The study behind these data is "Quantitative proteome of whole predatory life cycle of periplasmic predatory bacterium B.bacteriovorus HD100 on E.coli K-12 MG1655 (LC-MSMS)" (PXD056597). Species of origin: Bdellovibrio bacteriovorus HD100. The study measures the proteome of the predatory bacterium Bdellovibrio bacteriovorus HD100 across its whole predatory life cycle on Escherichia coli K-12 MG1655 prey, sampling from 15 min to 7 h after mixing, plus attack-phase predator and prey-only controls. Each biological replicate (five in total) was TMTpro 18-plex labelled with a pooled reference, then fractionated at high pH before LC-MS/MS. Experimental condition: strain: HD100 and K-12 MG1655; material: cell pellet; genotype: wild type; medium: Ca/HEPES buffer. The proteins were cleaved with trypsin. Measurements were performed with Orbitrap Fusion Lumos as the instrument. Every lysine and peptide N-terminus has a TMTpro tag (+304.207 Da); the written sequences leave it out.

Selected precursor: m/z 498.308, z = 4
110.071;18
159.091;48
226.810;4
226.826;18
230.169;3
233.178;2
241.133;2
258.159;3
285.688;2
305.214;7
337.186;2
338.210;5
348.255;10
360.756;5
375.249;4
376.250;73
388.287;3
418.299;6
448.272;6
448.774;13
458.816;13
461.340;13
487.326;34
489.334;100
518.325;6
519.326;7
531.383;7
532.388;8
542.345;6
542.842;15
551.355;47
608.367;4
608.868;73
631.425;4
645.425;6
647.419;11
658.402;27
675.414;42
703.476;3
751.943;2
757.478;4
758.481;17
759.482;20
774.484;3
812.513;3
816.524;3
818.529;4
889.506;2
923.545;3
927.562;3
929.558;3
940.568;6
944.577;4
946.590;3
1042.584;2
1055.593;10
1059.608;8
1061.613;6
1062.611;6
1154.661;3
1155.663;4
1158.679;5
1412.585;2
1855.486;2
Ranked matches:
1) AIWVDQGPVLKR 0.99
Modified residues: only the fixed ones | Molecular formula: C80[13C]14H154N20[15N]4O22 | Calculated monoisotopic mass: 1989.2021 Da | Intensity explained: 67% | Bond coverage: 8 of 11 | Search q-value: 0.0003 | Organism: Bdellovibrio bacteriovorus | Precursor neutral mass: 1989.203 Da | Stretches of unproven order: P8-V9, L10-R12
Ion assignments: 489.334 (b2), 376.250 (b1), 608.868 (y8(2+)), 159.091 (imm(W)), 551.355 (y7(2+)), 675.414 (b3), 487.326 (y6(2+)), 658.402 (y9(2+)), 542.842 (y7-NH3(2+)), 458.816 (y5(2+)), 461.340 (a2), 647.419 (a3), 348.255 (a1), 305.214 (cleaved tag), 360.756 (y3(2+)), 774.484 (b4), 703.476 (y3-NH3), 889.506 (b5)